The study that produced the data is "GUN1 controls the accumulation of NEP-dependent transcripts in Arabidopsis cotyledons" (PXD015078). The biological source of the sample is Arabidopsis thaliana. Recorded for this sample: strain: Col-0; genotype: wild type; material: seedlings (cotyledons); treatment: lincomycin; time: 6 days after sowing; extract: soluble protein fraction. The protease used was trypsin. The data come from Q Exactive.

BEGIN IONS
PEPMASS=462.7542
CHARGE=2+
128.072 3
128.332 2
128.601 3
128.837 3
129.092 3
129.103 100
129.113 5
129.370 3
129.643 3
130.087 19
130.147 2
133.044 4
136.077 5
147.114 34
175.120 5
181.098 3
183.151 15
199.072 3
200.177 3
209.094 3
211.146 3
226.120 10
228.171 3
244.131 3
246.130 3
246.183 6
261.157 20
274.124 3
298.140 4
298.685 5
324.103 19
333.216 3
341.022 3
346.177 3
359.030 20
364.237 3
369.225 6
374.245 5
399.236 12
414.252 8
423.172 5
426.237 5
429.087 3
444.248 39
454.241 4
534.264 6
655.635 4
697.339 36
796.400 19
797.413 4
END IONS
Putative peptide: KVYC(cam)INK (confidence 99%)
Monoisotopic mass: 923.4899 Da | Error: +4.3 ppm | Explained intensity: 55%
Fragment matches: 129.103 is y_1-H2O | 130.087 is y_1-NH3 | 133.044 is immonium C(cam) | 136.077 is immonium Y | 147.114 is y_1 | 200.177 is a_2 | 211.146 is b_2-NH3 | 228.171 is b_2 | 244.131 is y_2-NH3 | 261.157 is y_2 | 374.245 is y_3 | 423.172 is VYC(cam) internal | 454.241 is p-NH3 2+ | 534.264 is y_4 | 697.339 is y_5 | 796.400 is y_6